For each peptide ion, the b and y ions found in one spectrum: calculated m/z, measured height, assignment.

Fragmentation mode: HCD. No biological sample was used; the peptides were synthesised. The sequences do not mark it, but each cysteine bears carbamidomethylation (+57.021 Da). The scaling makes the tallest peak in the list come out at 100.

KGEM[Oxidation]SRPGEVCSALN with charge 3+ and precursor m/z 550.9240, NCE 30
133.061 84 y1
246.145 16 y2
315.166 2 b3
494.729 9 b9²⁺
544.264 7 b10²⁺
624.279 8 b11²⁺
667.795 26 b12²⁺
668.803 5 y12²⁺
703.314 100 b13²⁺
705.335 3 b6
759.856 54 b14²⁺

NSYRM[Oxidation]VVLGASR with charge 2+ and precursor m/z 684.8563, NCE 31
175.119 100 y1
202.082 23 b2
262.151 14 y2
365.146 15 b3
390.210 41 y4
503.294 49 y5
518.766 10 b9²⁺
521.247 22 b4
584.319 12 y10²⁺
602.362 45 y6
701.430 37 y7
767.350 8 b6
848.466 19 y8
866.419 19 b7
979.503 19 b8
1036.524 13 b9
1107.562 14 b10
1194.594 17 b11

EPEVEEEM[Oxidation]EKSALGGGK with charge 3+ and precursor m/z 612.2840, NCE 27
147.113 1 y1
204.134 1 y2
227.103 1 b2
261.156 1 y3
318.177 4 y4
359.216 1 y8²⁺
423.738 1 y9²⁺
431.261 3 y5
455.214 1 b4
497.255 6 y10²⁺
502.298 1 y6
561.777 13 y11²⁺
589.330 3 y7
626.298 39 y12²⁺
690.819 100 y13²⁺
717.425 2 y8
740.353 28 y14²⁺
804.875 20 y15²⁺
846.468 1 y9
853.401 1 y16²⁺
993.503 1 y10

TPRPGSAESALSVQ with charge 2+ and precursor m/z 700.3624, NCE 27
147.076 100 y1
199.108 1 b2
246.145 45 y2
333.177 17 y3
334.180 1 b7²⁺
355.209 7 b3
398.701 2 b8²⁺
442.217 8 b9²⁺
446.261 7 y4
477.736 23 b10²⁺
509.283 1 b5
534.278 23 b11²⁺
577.794 32 b12²⁺
596.315 2 b6
604.330 6 y6
627.328 8 b13²⁺
649.839 1 y13²⁺
667.352 2 b7
796.395 7 b8
883.427 5 b9
954.464 19 b10
1045.516 2 y11
1067.548 33 b11
1154.580 27 b12
1201.617 1 y12
1253.648 33 b13

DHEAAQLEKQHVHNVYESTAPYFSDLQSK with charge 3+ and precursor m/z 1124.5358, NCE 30
147.113 10 y1
234.145 22 y2
253.093 100 b2
362.203 15 y3
382.136 77 b3
453.173 43 b4
475.287 29 y4
524.210 29 b5
590.314 13 y5
652.269 32 b6
677.346 24 y6
762.371 9 b13²⁺
765.353 26 b7
819.393 27 b14²⁺
824.415 23 y7
868.927 35 b15²⁺
894.395 23 b8
950.458 18 b16²⁺
993.466 13 y17²⁺
1014.980 18 b17²⁺
1022.490 18 b9
1058.496 13 b18²⁺
1084.531 97 y9
1109.020 11 b19²⁺
1111.529 13 y19²⁺
1144.538 44 b20²⁺
1155.568 38 y10
1256.616 15 y11
1287.608 9 b11
1343.648 19 y12
1386.676 21 b12
1460.217 12 y25²⁺
1523.735 9 b13
1635.754 22 y14
1734.822 12 y15